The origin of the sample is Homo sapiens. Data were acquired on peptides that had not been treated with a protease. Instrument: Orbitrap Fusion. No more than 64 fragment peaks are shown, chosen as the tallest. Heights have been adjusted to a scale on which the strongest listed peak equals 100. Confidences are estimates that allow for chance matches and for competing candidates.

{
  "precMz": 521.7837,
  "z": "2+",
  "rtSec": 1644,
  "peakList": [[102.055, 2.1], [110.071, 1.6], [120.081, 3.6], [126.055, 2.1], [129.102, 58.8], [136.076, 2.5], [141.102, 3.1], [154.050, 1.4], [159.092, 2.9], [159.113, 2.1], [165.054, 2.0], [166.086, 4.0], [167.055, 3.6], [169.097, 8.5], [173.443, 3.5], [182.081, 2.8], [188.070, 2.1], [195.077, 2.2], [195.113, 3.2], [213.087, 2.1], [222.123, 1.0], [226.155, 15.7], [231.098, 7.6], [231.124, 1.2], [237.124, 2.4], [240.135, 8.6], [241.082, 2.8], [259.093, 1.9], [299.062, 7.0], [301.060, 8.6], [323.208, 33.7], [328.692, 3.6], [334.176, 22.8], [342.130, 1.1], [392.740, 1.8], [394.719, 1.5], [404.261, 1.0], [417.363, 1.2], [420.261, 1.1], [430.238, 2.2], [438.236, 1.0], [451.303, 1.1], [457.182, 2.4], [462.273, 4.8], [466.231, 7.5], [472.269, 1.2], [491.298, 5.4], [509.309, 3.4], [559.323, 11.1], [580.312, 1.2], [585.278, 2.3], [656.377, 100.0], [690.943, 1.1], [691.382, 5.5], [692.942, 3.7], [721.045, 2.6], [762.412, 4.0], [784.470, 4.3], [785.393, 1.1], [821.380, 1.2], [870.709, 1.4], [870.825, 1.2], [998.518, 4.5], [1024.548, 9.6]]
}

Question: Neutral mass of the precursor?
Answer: Using (m/z − 1.00728) × 2, the mass is 1041.553 Da.

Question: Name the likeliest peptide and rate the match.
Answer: EEKPPKPAF - 0.99

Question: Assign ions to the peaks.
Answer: y6 = 656.38, internal KPP = 323.21, y3 = 334.18, internal KP = 226.16, y5 = 559.32, internal PA = 169.10, a2 = 231.10, b4-18 = 466.23, b6-18 = 691.38, internal PPKPA = 491.30, y4 = 462.27, y7 = 784.47, y1 = 166.09, Imm-F = 120.08, y6^2+ = 328.69, internal PP = 195.11, internal PA-28 = 141.10, b2-18 = 241.08, y2 = 237.12, b8-18^2+ = 430.24, a1 = 102.06, b2 = 259.09, y7^2+ = 392.74, b7-18^2+ = 394.72, internal PPKP = 420.26, internal KPPK = 451.30